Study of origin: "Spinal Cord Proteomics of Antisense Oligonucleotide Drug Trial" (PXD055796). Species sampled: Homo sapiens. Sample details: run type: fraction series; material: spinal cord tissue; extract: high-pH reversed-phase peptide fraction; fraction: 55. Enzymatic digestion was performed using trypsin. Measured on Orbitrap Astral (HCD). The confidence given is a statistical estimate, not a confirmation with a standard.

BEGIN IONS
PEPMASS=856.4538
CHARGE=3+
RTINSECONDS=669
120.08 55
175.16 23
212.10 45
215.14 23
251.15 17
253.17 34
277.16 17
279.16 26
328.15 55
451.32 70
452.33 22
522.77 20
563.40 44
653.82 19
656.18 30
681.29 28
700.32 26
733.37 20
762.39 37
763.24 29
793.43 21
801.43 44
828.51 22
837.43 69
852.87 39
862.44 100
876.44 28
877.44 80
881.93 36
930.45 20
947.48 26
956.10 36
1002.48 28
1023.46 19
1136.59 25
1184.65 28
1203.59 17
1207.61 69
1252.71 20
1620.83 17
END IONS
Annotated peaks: y1 +K(tmtpro) = 451.32; b4 = 762.39; b5 +N = 876.44; b6 +A = 947.48; b6-NH3 = 930.45; imm(F) = 120.08
Candidates:
1. (tmtpro)-DINDNAPNFPTEELEIK(tmtpro) [90%]
Mods: a TMTpro tag on the N-terminus and a TMTpro tag on K17; Calculated mass: 2566.3412 Da; Intensity explained: 17%; Backbone bonds with an ion: 4 of 16; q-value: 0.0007; From protein: Protocadherin gamma-A3 (PCDHGA3, Q9Y5H0); Residues whose order the peaks leave open: D1-D4, P7-I16